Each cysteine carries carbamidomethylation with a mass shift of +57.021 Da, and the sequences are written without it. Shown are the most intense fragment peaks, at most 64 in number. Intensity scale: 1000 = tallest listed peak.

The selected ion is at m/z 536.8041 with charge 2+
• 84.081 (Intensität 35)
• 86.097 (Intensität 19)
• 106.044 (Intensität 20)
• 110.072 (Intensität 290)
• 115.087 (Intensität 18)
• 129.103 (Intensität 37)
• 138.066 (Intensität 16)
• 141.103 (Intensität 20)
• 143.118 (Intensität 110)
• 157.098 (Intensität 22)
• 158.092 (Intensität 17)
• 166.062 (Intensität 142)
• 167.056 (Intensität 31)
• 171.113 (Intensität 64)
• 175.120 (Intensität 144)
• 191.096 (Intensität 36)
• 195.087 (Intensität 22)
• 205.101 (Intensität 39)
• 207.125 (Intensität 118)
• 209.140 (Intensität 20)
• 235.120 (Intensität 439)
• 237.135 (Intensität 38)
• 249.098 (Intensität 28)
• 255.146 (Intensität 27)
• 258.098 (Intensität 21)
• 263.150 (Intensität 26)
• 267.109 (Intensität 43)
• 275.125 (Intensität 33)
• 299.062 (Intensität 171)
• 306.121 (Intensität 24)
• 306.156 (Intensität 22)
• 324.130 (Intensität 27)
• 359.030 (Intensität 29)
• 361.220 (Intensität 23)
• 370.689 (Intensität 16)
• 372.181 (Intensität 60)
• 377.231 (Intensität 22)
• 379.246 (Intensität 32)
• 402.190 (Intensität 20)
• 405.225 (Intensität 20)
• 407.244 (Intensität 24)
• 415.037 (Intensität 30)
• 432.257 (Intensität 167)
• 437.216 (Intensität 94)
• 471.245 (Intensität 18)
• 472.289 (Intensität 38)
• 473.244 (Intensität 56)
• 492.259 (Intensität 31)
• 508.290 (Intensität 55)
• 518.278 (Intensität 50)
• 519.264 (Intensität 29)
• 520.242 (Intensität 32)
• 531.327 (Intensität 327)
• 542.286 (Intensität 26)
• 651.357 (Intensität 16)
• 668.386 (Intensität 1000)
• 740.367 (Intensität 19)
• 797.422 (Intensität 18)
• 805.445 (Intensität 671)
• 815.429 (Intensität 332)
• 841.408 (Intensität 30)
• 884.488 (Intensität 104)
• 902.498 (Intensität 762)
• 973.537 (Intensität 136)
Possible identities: {"VAPHHVASVR": 0.99}
Calculated monoisotopic mass: 1071.5938 Da
Error: -0.1 ppm
Bonds covered: 8 of 9
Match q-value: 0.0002
Taxon: Streptomyces rimosus
Neutral mass: 1071.594 Da
Residues whose order the peaks leave open: S8-V9
Fragment ions:
110.072: imm H
143.118: a2
158.092: y1-NH3
171.113: b2
175.120: y1
207.125: int(PH-CO)
209.140: int(HV-CO)
235.120: int(PH)
237.135: int(HV)
275.125: int(HH)
306.156: int(APH)
361.220: y3
372.181: int(PHH)
377.231: a4
405.225: b4
432.257: y4
471.245: int(PHHV)
531.327: y5
542.286: b5
651.357: y6-NH3
668.386: y6
805.445: y7
884.488: y8-H2O
902.498: y8
973.537: y9

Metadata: The sample under study is from Streptomyces rimosus subsp. rimosus. Experimental condition: material: cells. Protease for the digest: trypsin. Instrument used: Q Exactive HF. The software merged each recognised isotope cluster into one peak at charge 1.